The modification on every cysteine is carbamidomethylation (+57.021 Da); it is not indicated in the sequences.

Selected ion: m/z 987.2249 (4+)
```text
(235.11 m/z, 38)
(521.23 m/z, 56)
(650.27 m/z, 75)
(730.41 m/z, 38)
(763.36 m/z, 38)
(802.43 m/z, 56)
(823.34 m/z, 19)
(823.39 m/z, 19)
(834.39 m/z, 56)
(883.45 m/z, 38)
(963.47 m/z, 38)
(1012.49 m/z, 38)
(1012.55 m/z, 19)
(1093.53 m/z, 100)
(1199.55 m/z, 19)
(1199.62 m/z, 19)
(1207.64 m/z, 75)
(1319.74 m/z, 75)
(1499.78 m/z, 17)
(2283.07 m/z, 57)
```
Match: IPIGYWAYELLDNDPYVQGQDKYLEQALEWCR
Confidence in the match: low, 60%
Alternatives: none close
Observed mass: 3944.870 Da
Peak annotations: {"AY internal": 235.11, "y3": 521.23, "y4": 650.27, "y5": 763.36, "y6": 834.39, "b9": 1093.53, "y19²⁺": 1199.55, "y18": 2283.07}

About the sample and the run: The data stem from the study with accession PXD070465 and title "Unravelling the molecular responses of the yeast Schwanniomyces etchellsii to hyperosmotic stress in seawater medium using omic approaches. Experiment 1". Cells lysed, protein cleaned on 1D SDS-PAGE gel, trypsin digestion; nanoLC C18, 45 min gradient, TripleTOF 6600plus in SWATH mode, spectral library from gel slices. Sample details: organism: Schwanniomyces etchellsii; strain: CECT 11406; material: yeast cells. Digestion was done with trypsin. What were the spectra measured on? TripleTOF 6600+.